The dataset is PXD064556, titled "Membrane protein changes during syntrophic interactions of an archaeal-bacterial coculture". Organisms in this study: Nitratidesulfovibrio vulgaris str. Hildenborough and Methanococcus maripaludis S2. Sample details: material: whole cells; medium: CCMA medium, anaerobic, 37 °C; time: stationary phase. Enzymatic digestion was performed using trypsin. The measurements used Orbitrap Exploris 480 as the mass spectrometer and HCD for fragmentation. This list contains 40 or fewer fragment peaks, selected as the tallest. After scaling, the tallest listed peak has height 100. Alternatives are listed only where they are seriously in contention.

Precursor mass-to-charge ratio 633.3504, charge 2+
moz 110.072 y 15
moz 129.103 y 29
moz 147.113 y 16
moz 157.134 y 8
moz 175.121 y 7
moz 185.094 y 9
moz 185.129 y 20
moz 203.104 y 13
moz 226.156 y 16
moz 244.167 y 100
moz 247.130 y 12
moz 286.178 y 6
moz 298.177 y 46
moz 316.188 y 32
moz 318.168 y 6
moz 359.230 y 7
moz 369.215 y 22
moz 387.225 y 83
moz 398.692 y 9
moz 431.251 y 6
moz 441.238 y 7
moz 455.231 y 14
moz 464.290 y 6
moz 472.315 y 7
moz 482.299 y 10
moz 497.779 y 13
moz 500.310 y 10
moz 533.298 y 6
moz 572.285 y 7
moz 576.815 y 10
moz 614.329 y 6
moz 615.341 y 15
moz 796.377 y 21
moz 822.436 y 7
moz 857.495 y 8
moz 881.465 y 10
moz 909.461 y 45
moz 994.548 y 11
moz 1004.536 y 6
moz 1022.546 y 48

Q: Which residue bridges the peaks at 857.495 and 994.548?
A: That is a gap of 137.053, so it matches histidine (H) (residue mass 137.059).

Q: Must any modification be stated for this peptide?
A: No modifications to list.

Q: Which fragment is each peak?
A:
  147.113 y1
  244.167 y2
  857.495 y7
  994.548 y8
  497.779 y8^2
  533.298 y9^2
  576.815 y10^2
  572.285 b5
  796.377 b7
  398.692 b7^2
  909.461 b8
  455.231 b8^2
  1022.546 b9
  129.103 y1-H2O
  226.156 y2-H2O
  1004.536 b9-H2O
  881.465 a8
  110.072 imm(H)

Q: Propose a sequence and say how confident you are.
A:
- ISAHYSHLIPK (high)

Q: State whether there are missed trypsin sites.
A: None present.

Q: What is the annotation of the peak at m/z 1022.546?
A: You are looking at b9 at m/z 1022.546, which corresponds to the first 9 residues (ISAHYSHLI), charge 1+.

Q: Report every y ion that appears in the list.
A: y1, y2, y7, y8, y9 and y10.

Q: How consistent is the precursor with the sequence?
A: We calculate m/z 633.3537, so the error is -5.2 ppm.